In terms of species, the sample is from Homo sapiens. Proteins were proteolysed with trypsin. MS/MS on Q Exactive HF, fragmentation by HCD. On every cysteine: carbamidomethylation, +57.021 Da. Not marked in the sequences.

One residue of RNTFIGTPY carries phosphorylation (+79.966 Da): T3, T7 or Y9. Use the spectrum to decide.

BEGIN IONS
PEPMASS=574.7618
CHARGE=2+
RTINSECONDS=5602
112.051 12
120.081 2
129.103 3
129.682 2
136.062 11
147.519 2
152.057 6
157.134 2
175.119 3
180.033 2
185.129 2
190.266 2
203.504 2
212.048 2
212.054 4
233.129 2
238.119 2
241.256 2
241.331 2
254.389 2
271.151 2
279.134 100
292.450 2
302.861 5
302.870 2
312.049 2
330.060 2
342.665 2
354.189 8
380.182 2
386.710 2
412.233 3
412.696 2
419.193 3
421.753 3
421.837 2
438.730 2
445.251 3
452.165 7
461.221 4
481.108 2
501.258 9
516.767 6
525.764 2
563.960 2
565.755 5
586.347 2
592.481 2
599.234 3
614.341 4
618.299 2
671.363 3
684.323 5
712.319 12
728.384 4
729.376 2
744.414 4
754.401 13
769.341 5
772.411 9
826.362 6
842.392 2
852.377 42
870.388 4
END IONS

With the modification at T3, the peptide reads RNT[Phospho]FIGTPY. Judged by b3+ at 452.165, b5+ at 712.319 and b6+ at 769.341, the fit is to T3 and not to T7. The ion evidence from y2+ at 279.134, b3+ at 452.165 and b5+ at 712.319 matches a modified T3 and not a modification on Y9.

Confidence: 99%
Fragment annotation:
y2+ 279.134
y3+ 380.182
b2+ 271.151
b3+ 452.165
b4+ 599.234
b5+ 712.319
b6+ 769.341
b7+ 870.388
y4-H2O+ 419.193
b3-H3PO4+ 354.189
b4-H3PO4+ 501.258
b5-H3PO4+ 614.341
b6-H3PO4+ 671.363
b7-H3PO4+ 772.411
b7-H2O+ 852.377
b7-H3PO4++ 386.710
a5+ 684.323
a7+ 842.392
prec-H2O++ 565.755
imm. F 120.081